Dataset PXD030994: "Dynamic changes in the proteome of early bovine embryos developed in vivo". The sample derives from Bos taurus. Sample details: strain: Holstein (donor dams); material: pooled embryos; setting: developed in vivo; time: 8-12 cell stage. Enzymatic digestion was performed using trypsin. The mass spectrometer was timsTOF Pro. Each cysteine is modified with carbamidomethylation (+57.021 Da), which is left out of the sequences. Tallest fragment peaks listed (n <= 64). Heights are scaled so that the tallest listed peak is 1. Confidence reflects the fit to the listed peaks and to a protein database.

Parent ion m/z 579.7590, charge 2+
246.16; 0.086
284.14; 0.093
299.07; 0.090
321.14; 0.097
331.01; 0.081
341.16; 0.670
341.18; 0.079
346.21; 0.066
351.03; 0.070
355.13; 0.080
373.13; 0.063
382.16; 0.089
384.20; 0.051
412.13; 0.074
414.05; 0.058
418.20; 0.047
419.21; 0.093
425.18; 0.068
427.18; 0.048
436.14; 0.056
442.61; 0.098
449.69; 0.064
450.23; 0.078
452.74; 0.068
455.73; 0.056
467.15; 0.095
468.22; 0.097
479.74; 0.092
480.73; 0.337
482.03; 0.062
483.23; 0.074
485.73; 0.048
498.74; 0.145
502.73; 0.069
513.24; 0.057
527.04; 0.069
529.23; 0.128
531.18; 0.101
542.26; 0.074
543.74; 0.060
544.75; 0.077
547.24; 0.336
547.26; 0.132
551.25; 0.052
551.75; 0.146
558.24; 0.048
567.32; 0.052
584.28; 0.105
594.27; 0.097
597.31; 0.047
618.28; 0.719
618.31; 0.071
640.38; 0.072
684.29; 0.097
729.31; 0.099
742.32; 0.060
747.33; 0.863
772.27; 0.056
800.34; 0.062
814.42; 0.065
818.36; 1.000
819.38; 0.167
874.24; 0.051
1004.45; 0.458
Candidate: GPWAEAEGDAR
P(correct): 0.99
Mods: none
Calculated monoisotopic mass: 1157.5102 Da
Explained intensity: 55%
Order taken from the database: G8-D9, A10-R11
Explained peaks: 246.16 = y2, 418.20 = y4, 547.24 = y5, 618.28 = y6, 747.33 = y7, 818.36 = y8, 1004.45 = y9, 502.73 = y9^2+, 551.25 = y10^2+, 341.16 = b3, 529.23 = y5-H2O, 729.31 = y7-H2O, 800.34 = y8-H2O, 594.27 = b6-H2O, 373.13 = internal AEGD, 684.29 = internal PWAEAE